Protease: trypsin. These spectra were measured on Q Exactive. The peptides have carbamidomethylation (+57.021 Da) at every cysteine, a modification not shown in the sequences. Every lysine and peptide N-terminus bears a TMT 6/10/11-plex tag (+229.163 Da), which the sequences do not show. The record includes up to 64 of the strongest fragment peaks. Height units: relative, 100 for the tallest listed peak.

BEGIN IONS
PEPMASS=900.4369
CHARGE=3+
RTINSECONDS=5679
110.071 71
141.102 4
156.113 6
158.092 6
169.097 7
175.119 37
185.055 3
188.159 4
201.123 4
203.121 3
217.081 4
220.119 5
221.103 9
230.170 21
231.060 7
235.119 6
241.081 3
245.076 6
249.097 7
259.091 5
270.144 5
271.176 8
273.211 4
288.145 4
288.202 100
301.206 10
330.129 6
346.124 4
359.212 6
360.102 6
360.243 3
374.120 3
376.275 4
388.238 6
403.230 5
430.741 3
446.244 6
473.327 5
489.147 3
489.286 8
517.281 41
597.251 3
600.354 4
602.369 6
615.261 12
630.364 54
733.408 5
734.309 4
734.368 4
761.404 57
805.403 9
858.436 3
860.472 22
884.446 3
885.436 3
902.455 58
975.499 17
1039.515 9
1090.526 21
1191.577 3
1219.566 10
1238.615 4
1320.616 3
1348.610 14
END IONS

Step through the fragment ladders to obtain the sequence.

Since the precursor at m/z 900.4369 has charge 3+, its neutral mass is 2698.289 Da.

y-ion ladder, read starting at the C-terminus, from H2O plus a proton (19.018):
y1 175.119: +156.101 = R
y2 288.202: +113.083 = L/I
y3 403.230: +115.028 = D
y(n) 734.368: +331.138 = a stretch of undetermined residues
y(n) 805.403: +71.035 = A
y(n) 902.455: +97.052 = P
y(n) 1039.515: +137.060 = H
y(n) 1238.615: +199.100 = a gap (could be A + Q, in either order)
Spacing between the final y ion and MH+: 1460.68 = a stretch of undetermined residues

b ladder from the N-terminus, baseline proton = 1.007:
b1 301.206: +300.199 = A with the terminal +229.16
b2 388.238: +87.032 = S
b3 517.281: +129.043 = E
b4 630.364: +113.083 = L/I
b5 761.404: +131.040 = M
b6 860.472: +99.068 = V
b7 975.499: +115.027 = D
b8 1090.526: +115.027 = D
b9 1219.566: +129.040 = E
b10 1348.610: +129.044 = E

Across the two ladders, b 1348.610 to the complement of y 1238.615: 113.08 = L/I

Sequence with mass gaps: ASELMVDDEEL[199.100]HPA[331.138]DLR. I and L are not distinguished.

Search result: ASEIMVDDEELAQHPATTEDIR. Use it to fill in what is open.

199.100 = AQ (calculated 199.096)
331.138 = TTE (calculated 331.138)
The whole peptide comes to 2698.296 Da, against 2698.289 measured.

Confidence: almost certain
Peak annotations: {"175.119": "y1", "288.202": "y2", "403.230": "y3", "734.368": "y6", "805.403": "y7", "902.455": "y8", "1039.515": "y9", "1238.615": "y11", "301.206": "b1", "388.238": "b2", "517.281": "b3", "630.364": "b4", "761.404": "b5", "860.472": "b6", "975.499": "b7", "1090.526": "b8", "1219.566": "b9", "1348.610": "b10", "158.092": "y1-NH3", "271.176": "y2-NH3", "884.446": "y8-H2O", "885.436": "y8-NH3", "273.211": "a1", "360.243": "a2", "489.286": "a3", "602.369": "a4", "733.408": "a5", "1191.577": "a9", "1320.616": "a10", "141.102": "internal-PA-CO", "169.097": "internal-PA", "217.081": "internal-SE", "231.060": "internal-DD", "235.119": "internal-HP", "241.081": "internal-EE-H2O", "245.076": "internal-DE", "259.091": "internal-EE", "270.144": "internal-PAT", "330.129": "internal-VDD", "346.124": "internal-TED", "360.102": "internal-DDE", "374.120": "internal-DEE", "489.147": "internal-DDEE", "615.261": "internal-PATTED", "110.071": "imm H", "230.170": "tag ion"}